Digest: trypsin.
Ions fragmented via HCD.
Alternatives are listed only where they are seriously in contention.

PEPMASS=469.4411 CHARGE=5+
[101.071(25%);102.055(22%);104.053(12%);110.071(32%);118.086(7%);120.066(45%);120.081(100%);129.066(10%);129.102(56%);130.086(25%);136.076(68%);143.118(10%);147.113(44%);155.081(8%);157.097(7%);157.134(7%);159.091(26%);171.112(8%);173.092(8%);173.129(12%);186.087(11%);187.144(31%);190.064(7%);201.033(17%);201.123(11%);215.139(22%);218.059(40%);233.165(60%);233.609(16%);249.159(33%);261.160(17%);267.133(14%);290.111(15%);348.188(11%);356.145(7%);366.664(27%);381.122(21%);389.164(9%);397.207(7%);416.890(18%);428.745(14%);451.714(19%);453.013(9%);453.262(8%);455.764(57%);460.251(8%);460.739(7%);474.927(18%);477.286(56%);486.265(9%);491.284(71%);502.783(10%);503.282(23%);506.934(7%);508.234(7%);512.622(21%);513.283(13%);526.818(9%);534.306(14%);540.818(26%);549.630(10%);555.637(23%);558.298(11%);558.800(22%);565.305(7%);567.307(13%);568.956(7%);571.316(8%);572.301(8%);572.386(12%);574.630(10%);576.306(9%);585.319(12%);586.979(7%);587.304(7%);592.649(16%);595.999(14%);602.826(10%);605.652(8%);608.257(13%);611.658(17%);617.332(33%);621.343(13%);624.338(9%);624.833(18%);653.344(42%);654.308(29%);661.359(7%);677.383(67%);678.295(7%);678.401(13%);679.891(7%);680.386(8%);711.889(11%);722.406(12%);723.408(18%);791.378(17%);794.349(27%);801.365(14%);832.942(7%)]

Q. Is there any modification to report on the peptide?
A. Modified: yes (carbamidomethylation on C2 and oxidation on M15).

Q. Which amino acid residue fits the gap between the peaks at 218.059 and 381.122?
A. Delta = 163.063; match: tyrosine (Y) (residue mass 163.063).

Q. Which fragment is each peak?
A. 101.071 imm Q; 102.055 imm E; 104.053 imm M; 110.071 imm H; 129.102 y1-H2O; 130.086 y1-NH3; 136.076 imm Y; 147.113 y1; 190.064 a2; 218.059 b2; 381.122 b3; 428.745 y7^2+; 474.927 y12^3+; 512.622 y13^3+; 555.637 y14^3+; 572.386 y5; 617.332 y16^3+; 661.359 y11^2+; 679.891 y12-CH4SO^2+; 680.386 y12-CH4SO^2+ isotope; 711.889 y12^2+; 832.942 y14^2+

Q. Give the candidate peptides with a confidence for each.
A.
  GC(cam)YIGQELTARTHHM(ox)GVIRK, secure

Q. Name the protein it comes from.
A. Iron-sulfur cluster assembly factor IBA57, mitochondrial (IBA57, Q5T440), residues 258 to 277.

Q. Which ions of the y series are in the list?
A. y1, y5, y7, y11, y12, y13, y14 and y16.